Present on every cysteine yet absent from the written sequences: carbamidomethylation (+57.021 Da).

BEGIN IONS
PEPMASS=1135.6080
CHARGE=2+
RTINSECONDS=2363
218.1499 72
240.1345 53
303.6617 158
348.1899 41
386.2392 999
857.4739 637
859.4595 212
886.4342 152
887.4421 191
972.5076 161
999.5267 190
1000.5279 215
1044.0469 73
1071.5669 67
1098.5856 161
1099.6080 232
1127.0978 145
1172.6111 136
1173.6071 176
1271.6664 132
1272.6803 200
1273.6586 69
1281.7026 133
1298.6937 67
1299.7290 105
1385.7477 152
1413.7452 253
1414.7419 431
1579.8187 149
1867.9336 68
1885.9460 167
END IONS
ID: IAYTATAGHLVTVDPSSSLPAAK
ID confidence: 90%
PTMs: none; Molecular formula: C101H164N26O33; Theoretical neutral mass: 2269.1954 Da; Error: +2.7 ppm; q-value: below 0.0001
Ion assignments:
218.1499 → y2
240.1345 → internal PAA
348.1899 → b3
386.2392 → y4
857.4739 → y9
886.4342 → b9
972.5076 → y10
999.5267 → b10
1000.5279 → b10 M+1
1071.5669 → y11
1098.5856 → b11
1127.0978 → parent-NH3 2+
1172.6111 → y12
1173.6071 → y12 M+1
1271.6664 → y13
1272.6803 → y13 M+1
1298.6937 → b13
1385.7477 → a14
1413.7452 → b14
1414.7419 → b14 M+1
1579.8187 → b16-H2O

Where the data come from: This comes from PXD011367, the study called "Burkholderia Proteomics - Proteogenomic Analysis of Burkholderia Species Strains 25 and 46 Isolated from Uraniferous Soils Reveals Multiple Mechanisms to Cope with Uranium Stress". Sample source (organism): Burkholderia sp. H5.7(2011). Sample details: strain: SRS-46; genome: SAMN08567954; material: cells; treatment: uranyl nitrate; dose: 1000 µM uranium; time: 1 day; medium: 4 M medium with 0.04% yeast extract. Protease used: trypsin. Data acquired on Q Exactive.